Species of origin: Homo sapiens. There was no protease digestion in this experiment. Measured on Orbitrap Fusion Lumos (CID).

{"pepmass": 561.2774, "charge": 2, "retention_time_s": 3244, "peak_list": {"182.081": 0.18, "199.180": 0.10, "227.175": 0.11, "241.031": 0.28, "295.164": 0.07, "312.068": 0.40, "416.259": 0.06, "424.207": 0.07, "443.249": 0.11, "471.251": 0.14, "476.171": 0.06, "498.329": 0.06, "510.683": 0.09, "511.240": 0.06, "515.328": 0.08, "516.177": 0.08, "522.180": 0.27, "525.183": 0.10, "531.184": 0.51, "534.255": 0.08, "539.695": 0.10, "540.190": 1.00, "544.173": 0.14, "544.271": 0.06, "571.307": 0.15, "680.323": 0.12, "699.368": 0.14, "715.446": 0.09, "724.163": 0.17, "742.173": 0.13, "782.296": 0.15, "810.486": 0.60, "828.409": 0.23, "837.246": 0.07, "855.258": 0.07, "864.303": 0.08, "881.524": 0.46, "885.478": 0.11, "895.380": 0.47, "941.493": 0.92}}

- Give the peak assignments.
  895.38 [y(8)]; 227.18 [b(2)]; 443.25 [b(4)]; 571.31 [b(6)]; 699.37 [b(7)]; 828.41 [b(8)]; 199.18 [a(2)]

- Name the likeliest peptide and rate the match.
  ILDTAGQEEF-[Amidated] (0.99)

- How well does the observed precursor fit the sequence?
  The m/z calculates to 561.2773, so the error is +0.2 ppm.

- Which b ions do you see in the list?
  b2, b4, b6, b7 and b8.

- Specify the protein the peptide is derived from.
  Ras-related protein R-Ras2 (RRAS2, P62070), residues 66 to 75; number of other genes with the same peptide: 1.

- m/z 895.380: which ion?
  What appears at m/z 895.380 is y(8), namely the last 8 residues (DTAGQEEF), charge 1+.